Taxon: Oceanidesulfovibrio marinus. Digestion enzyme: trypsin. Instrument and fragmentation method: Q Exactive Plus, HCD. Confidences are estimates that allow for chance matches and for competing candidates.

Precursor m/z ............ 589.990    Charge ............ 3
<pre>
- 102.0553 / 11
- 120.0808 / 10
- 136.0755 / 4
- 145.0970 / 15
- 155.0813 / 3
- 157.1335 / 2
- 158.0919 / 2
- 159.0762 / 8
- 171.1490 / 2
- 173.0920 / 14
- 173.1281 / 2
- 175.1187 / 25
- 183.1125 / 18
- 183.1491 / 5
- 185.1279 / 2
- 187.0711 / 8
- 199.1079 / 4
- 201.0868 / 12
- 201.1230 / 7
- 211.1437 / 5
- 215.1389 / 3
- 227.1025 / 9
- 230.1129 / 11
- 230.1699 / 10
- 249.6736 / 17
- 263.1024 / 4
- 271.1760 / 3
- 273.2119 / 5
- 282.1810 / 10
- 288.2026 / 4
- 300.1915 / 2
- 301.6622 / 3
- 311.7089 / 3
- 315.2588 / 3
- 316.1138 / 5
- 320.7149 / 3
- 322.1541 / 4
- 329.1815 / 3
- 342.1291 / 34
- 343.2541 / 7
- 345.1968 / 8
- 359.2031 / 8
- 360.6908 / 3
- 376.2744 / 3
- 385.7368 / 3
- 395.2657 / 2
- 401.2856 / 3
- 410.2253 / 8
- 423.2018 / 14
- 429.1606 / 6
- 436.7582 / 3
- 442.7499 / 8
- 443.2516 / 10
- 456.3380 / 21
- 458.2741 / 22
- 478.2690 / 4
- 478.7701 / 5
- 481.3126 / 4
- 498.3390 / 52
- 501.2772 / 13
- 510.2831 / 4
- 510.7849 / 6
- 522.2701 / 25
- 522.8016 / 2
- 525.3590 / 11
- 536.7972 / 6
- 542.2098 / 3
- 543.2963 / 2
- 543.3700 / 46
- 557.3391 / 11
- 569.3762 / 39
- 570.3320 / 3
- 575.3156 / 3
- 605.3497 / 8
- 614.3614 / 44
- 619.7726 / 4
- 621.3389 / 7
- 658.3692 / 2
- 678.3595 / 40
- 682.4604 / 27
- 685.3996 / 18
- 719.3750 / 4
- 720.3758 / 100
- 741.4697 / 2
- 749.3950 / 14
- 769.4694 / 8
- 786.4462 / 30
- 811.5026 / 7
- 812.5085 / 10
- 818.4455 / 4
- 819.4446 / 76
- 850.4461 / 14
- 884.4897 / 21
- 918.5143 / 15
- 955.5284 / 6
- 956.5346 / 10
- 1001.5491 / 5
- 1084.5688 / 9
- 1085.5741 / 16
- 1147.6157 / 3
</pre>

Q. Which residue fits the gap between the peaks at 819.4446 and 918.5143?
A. The step is 99.0697; valine (V) has residue mass 99.0684 and matches it.

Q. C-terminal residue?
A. That is arginine (R).

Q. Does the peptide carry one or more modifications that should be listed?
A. Yes. Modification list: a TMT 6/10/11-plex tag on the N-terminus and oxidation on M13.

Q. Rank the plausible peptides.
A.
1. [+229.1629]-DLFDVVTAGVVTM[+15.9949]R (0.99)

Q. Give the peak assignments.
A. imm(F) 120.0808, y1-NH3 158.0919, y1 175.1187, internal TAG 230.1129, whole tag 230.1699, internal VVT-H2O 282.1810, internal VVT 300.1915, y2 322.1541, internal VTAG 329.1815, b1 345.1968, y3-CH4SO 359.2031, y3 423.2018, y4-CH4SO 458.2741, y4 522.2701, y5-CH4SO 557.3391, b3 605.3497, y6-CH4SO 614.3614, y5 621.3389, y6 678.3595, y7-CH4SO 685.3996, b4 720.3758, y7 749.3950, y8-CH4SO 786.4462, b5 819.4446, y8 850.4461, b6 918.5143, b7-H2O 1001.5491, b9 1147.6157
Probably co-isolated: [+229.1629]-LISPEDAELAPILR [z=3] - y2 288.2026, y3 401.2856, b2 456.3380, y4 498.3390, b3 543.3700, y5 569.3762, y6 682.4604, b5 769.4694, y7 811.5026, b6 884.4897, b7 955.5284, b8 1084.5688